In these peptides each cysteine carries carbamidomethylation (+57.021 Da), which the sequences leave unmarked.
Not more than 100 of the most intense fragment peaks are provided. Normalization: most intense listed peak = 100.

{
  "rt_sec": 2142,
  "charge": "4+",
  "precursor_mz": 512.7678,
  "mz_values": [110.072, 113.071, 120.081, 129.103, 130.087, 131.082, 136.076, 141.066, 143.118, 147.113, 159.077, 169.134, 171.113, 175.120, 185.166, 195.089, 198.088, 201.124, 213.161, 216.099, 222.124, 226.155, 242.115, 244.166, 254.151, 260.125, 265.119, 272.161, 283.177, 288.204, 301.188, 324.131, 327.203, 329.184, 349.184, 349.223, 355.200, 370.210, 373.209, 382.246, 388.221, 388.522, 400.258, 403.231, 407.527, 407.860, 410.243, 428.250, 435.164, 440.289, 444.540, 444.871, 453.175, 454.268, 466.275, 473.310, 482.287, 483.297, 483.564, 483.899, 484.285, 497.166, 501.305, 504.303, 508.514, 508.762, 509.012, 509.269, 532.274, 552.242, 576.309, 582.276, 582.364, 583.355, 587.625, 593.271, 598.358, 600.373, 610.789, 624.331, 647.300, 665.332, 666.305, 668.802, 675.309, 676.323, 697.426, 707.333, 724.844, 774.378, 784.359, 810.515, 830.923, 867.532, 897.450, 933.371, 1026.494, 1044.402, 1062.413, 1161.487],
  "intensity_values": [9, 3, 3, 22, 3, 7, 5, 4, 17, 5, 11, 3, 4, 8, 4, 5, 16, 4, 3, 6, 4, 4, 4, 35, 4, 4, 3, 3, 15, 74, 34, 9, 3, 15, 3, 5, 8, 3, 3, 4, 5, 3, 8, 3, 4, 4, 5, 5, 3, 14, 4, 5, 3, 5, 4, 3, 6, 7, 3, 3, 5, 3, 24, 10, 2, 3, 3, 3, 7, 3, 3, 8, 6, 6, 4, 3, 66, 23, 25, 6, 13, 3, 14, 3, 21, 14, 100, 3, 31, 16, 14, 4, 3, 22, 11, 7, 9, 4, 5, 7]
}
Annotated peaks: immonium H at 110.072, y(1) at 175.120, TGT-18 internal at 242.115, GTI-18 internal at 254.151, TGT internal at 260.125, GTI internal at 272.161, y(2) at 288.204, EGH internal at 324.131, b(4)-18 at 370.210, TGTI internal at 373.209, b(4) at 388.221, y(9)(3+) at 388.522, y(3) at 403.231, y(10)(3+) at 407.527, y(10)(3+) M+1 at 407.860, EGHE internal at 453.175, a(5) at 473.310, b(5)-18 at 483.297, y(12)(3+) at 483.564, y(12)(3+) M+1 at 483.899, HDED internal at 497.166, b(5) at 501.305, p-17(4+) at 508.514, p-17(4+) M+1 at 508.762, p-17(4+) M+2 at 509.012, y(4) at 532.274, b(11)(2+) at 576.309, y(9)(2+) at 582.276, b(6)-18 at 582.364, b(16)(3+) at 587.625, b(6) at 600.373, y(10)(2+) at 610.789, b(12)-17(2+) at 624.331, y(5) at 647.300, y(11)-18(2+) at 666.305, y(11)(2+) at 675.309, y(12)(2+) at 724.844, y(13)(2+) at 774.378, y(6) at 784.359, y(14)(2+) at 830.923, y(7) at 897.450, y(8) at 1026.494
Candidate sequences: {"KTGTIVVEGHELHDEDIR": 0.99}
Calculated mass: 2047.0334 Da
Mass error: +4.2 ppm
Explained intensity: 41%
Protein: Isoleucine--tRNA ligase, cytoplasmic (IARS1, P41252)
Location: 929-946

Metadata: The sample is from Homo sapiens. Ions fragmented via HCD.